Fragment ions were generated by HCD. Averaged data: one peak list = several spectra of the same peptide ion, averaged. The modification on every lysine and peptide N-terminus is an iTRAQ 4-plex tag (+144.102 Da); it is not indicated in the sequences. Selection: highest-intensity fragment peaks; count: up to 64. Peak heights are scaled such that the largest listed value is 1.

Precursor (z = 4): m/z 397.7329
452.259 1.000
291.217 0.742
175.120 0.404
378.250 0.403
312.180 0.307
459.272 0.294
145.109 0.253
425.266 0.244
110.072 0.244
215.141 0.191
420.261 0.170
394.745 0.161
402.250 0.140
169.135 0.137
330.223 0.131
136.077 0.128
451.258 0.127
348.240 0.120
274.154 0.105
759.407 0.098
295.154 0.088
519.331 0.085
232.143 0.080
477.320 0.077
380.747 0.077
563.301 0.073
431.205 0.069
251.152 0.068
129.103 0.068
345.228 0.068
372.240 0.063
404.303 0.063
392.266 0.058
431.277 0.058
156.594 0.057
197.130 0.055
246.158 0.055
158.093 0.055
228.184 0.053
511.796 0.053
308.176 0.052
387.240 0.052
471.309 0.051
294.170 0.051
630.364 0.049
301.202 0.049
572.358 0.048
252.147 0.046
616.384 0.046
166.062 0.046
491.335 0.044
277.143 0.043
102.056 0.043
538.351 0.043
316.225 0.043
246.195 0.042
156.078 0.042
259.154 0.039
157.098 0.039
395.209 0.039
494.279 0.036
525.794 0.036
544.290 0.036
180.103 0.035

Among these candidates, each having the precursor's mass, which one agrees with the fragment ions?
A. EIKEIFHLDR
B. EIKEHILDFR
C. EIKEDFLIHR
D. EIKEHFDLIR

Answer: C
How many b and y ions match? 5 for A, 5 for B, 11 for C and 5 for D.

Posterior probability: 0.99
Ions assigned:
- 452.26: b5^2
- 175.12: y1
- 312.18: y2
- 145.11: whole tag
- 425.27: y3
- 110.07: Imm-H
- 394.75: b4^2
- 330.22: b3^2
- 274.15: b1
- 295.15: y2-NH3
- 156.59: y2^2
- 246.16: a1
- 158.09: y1-NH3
- 387.24: b2
- 294.17: y2-H2O
- 630.36: b8-NH3^2
- 102.06: Imm-E
- 538.35: y4
- 525.79: b6^2